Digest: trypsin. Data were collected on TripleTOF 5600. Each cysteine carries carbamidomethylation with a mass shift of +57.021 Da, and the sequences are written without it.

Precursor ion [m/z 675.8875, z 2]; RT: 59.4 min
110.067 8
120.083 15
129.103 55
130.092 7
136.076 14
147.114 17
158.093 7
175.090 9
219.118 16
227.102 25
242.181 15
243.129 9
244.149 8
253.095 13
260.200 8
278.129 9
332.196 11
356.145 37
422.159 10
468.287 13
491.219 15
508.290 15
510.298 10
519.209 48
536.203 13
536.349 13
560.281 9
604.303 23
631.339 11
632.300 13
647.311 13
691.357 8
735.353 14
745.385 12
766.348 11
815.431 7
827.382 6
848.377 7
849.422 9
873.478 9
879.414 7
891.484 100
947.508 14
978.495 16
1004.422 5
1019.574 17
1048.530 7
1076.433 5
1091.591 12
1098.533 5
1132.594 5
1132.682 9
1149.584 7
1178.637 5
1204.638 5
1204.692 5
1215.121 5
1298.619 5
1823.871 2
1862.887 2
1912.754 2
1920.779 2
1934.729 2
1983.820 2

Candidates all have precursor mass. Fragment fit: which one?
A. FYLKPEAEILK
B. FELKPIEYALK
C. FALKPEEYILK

C, namely FALKPEEYILK. Ion matches (b and y): 5 for A, 4 for B and 12 for C.

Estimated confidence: 99%
Marked peaks:
ion	m/z
imm. F	120.083
y1-H2O	129.103
imm. Y	136.076
y1	147.114
y2	260.200
b3	332.196
PEE internal	356.145
EEY internal	422.159
LKPE internal	468.287
y8(2+)	510.298
PEEY internal	519.209
y4	536.349
PEEYI internal	632.300
PEEYIL internal	745.385
b7	815.431
y7-H2O	873.478
y7	891.484
b8	978.495
y8	1019.574
b9	1091.591
y9	1132.682
b10	1204.638